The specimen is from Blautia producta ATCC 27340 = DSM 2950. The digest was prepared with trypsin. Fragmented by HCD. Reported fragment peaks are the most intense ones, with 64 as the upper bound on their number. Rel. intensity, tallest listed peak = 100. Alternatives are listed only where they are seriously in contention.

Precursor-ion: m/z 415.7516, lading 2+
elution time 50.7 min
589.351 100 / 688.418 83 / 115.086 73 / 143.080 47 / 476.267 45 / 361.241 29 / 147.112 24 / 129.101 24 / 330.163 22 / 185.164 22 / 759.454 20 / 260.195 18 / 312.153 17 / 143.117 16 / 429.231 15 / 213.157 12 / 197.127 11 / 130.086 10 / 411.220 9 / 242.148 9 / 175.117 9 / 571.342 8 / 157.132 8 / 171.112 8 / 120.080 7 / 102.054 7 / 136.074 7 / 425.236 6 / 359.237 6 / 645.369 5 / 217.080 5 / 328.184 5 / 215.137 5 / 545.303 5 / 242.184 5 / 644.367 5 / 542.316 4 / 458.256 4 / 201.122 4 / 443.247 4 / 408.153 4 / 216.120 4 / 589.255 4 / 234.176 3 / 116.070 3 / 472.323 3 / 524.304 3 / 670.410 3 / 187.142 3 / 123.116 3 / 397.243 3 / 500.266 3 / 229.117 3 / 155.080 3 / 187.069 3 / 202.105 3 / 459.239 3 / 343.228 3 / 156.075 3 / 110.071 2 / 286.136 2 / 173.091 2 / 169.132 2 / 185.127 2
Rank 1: AAVLDTLK
Certainty: 99%
Modified residues: none | Molecular formula: C37H67N9O12 | Error: -2.7 ppm | Bonds covered: 7 of 7 | Residues whose order the peaks leave open: none
Fragment assignments: 589.35 y5 | 688.42 y6 | 115.09 a2 | 143.08 b2 | 476.27 y4 | 361.24 y3 | 147.11 y1 | 129.10 y1-H2O | 330.16 internal LDT | 185.16 internal VL-CO | 759.45 y7 | 260.20 y2 | 312.15 internal LDT-H2O | 143.12 internal AV-CO | 429.23 internal VLDT | 213.16 internal VL | 197.13 internal TL-H2O | 130.09 y1-NH3 | 242.15 b3 | 571.34 y5-H2O | 171.11 internal AV | 217.08 internal DT | 328.18 internal VLD | 215.14 internal TL | 242.18 y2-H2O | 458.26 y4-H2O | 201.12 internal LD-CO | 443.25 internal LDTL | 670.41 y6-H2O | 187.14 internal TL-CO | 229.12 internal LD | 459.24 y4-NH3 | 343.23 y3-H2O